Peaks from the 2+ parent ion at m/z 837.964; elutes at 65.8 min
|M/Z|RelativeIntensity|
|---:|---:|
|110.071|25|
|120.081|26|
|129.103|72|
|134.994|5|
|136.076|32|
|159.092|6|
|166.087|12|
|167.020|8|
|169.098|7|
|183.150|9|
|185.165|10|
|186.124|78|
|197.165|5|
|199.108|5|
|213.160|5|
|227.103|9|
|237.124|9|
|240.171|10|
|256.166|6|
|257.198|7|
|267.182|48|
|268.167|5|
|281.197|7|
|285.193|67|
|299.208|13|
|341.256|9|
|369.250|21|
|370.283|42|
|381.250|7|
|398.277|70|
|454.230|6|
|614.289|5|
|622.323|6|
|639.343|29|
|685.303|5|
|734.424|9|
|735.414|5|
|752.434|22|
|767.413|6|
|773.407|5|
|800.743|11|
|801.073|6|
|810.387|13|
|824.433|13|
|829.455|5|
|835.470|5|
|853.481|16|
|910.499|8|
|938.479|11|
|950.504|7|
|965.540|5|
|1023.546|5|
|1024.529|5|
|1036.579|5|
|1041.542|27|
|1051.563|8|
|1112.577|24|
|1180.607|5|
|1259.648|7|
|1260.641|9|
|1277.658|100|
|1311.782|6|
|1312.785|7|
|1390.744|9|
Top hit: GKVIPELNGKLTGMAF
Posterior probability: 0.50
Also possible: GKVLPELNGKLTGMAF, 0.50
Neutral mass: 1673.913 Da
Fragment assignments (first sequence): y12 (1277.658), b2 (186.124), b4 (398.277), b3 (285.193), b3-H2O (267.182), a4 (370.283), internal-PELNGK (639.343), imm F (120.081), internal-GKL (299.208), y8 (824.433), y1 (166.087), y9 (938.479), internal-VI-CO (185.165), internal-KVI (341.256), y13 (1390.744), y2 (237.124), y12-NH3 (1260.641), internal-PE (227.103), y10 (1051.563), b4-NH3 (381.250), y12-H2O (1259.648), a3 (257.198), b2-NH3 (169.098), internal-PELN (454.230), y7 (767.413), internal-VI (213.160), internal-PE-CO (199.108), precursor-NH3++ (829.455), y11 (1180.607), b3-NH3 (268.167)

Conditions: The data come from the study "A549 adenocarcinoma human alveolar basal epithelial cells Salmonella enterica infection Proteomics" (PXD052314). Organisms in this study: Escherichia coli and Homo sapiens. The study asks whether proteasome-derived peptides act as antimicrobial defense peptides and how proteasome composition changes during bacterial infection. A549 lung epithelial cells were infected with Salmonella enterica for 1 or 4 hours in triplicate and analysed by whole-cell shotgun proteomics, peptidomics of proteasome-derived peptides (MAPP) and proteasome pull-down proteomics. Sample conditions: strain: A549; material: cells. Digestion protocol: none (no protease). Spectra were acquired by HCD fragmentation; the instrument was Orbitrap Exploris 480.